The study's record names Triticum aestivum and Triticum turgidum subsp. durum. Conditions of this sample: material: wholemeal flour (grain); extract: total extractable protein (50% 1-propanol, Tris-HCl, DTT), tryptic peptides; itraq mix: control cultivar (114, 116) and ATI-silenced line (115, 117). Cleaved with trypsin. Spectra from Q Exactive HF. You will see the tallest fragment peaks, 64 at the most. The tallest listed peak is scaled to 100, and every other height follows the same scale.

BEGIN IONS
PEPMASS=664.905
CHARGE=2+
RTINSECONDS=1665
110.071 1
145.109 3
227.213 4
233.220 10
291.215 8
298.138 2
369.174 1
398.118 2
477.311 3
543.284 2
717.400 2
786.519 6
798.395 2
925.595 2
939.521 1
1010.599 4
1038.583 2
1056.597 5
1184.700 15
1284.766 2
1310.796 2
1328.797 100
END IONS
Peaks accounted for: {"y1 +K(+144.10)": 291.215, "y3 +SV": 477.311, "y6 +PLV": 786.519, "b5": 543.284, "b9": 939.521, "b10 +V": 1038.583, "y7-NH3": 925.595, "b3-H2O": 298.138, "b4-H2O": 369.174, "a10": 1010.599, "precursor": 1328.797, "cleaved tag": 145.109}
Best match: (+42.01)-ATTARPLVSVK(+144.10)
Probability correct: 90%
Calculated mass: 1327.7945 Da | Bonds covered: 4 of 10